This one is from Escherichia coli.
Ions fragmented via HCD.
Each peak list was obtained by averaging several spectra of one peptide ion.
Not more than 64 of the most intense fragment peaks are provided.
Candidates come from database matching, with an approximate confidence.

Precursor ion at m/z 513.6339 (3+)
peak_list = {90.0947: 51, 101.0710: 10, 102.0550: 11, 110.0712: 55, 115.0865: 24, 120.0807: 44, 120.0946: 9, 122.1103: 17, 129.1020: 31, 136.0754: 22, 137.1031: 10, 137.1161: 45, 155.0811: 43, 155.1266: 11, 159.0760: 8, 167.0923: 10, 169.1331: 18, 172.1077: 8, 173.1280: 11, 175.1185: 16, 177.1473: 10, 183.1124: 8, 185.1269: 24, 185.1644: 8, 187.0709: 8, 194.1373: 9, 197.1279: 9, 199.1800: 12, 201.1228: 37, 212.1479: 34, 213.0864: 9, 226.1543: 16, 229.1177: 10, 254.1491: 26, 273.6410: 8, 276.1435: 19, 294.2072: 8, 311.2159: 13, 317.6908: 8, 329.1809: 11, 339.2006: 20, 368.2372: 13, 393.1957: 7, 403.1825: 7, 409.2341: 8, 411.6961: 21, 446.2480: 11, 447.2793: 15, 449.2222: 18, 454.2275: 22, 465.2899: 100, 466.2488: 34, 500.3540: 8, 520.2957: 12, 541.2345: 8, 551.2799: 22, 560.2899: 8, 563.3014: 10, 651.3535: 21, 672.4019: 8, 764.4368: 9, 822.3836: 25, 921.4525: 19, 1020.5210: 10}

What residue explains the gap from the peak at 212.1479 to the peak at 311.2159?
They sit 99.0680 apart, and that matches valine (V) (residue mass 99.0684).

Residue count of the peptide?
15 residues.

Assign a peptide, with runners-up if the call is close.
TK(+8)NNPVLIGEPGVGK(+8) - firm

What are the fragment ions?
  102.0550 imm. E
  137.1161 y1-H2O
  155.1266 y1
  194.1373 y2-H2O
  212.1479 y2
  254.1491 int(PGV)
  273.6410 b5-NH3^2+
  311.2159 y3
  368.2372 y4
  449.2222 b4-NH3
  465.2899 y5
  466.2488 b4
  563.3014 b5
  651.3535 y7
  764.4368 y8

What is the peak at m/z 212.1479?
The identity of the m/z 212.1479 peak is y2: the last 2 residues (GK), charge 1+.